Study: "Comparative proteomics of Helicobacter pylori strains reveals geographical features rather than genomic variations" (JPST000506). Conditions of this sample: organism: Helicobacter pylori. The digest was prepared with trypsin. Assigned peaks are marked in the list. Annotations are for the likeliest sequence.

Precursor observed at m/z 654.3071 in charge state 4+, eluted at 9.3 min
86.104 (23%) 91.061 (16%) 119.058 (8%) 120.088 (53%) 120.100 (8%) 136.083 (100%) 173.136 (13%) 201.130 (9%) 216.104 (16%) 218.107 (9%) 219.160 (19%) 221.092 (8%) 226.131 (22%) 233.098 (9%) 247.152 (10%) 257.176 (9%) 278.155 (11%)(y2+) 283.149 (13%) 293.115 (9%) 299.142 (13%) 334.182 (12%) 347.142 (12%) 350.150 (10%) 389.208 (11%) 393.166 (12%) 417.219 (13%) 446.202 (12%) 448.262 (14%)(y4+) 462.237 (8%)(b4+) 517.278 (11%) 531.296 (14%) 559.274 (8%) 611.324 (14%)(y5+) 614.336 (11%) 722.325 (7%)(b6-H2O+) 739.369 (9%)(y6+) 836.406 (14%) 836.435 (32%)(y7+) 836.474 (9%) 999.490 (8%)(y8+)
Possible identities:
1. FVTNMFYEGYSIYYPQYGLMK - 90%
Mods: none | Formula: C126H172N24O33S2 | Monoisotopic mass: 2613.1960 Da | Precursor error: +1.3 ppm | Intensity explained: 17% | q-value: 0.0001 | Neutral mass: 2613.199 Da